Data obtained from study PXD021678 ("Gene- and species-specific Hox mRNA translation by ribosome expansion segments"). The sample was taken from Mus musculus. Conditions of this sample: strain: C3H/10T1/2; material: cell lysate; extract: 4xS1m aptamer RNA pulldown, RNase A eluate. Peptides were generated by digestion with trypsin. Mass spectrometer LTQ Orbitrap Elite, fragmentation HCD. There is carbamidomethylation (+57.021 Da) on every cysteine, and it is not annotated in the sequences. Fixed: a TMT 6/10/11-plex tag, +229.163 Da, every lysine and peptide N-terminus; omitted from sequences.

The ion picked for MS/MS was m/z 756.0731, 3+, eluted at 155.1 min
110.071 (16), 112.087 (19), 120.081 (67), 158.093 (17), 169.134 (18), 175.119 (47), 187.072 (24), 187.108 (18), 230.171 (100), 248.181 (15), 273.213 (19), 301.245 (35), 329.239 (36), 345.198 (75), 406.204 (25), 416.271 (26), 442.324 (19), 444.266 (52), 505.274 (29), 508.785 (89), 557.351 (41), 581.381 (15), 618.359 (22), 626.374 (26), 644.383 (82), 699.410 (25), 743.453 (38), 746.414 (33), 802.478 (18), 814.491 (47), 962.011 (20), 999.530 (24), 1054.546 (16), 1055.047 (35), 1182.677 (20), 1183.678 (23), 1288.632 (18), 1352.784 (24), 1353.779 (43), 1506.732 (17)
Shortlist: {"DVLSVAFSSDNRQIVSGSR": "near certain"}
Mods: only the fixed ones
Chemical formula: C93[13C]4H161N28[15N]O33
Precursor mass error: +2.6 ppm
Cleavages seen: 12 of 18
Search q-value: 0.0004
Observed mass: 2265.197 Da
Peak annotations:
175.119 → y1 +R
406.204 → y4 +SGS
505.274 → y5 +V
618.359 → y6 +I
746.414 → y7 +Q
508.785 → y9++ +NR
345.198 → b1 +D
444.266 → b2 +V
557.351 → b3 +L
644.383 → b4 +S
743.453 → b5 +V
814.491 → b6 +A
158.093 → y1-NH3
999.530 → y9-NH3
1288.632 → y12-NH3
1506.732 → y14-NH3
626.374 → b4-H2O
416.271 → a2
187.108 → internal SV
112.087 → imm. R-NH3
120.081 → imm. F
230.171 → cleaved tag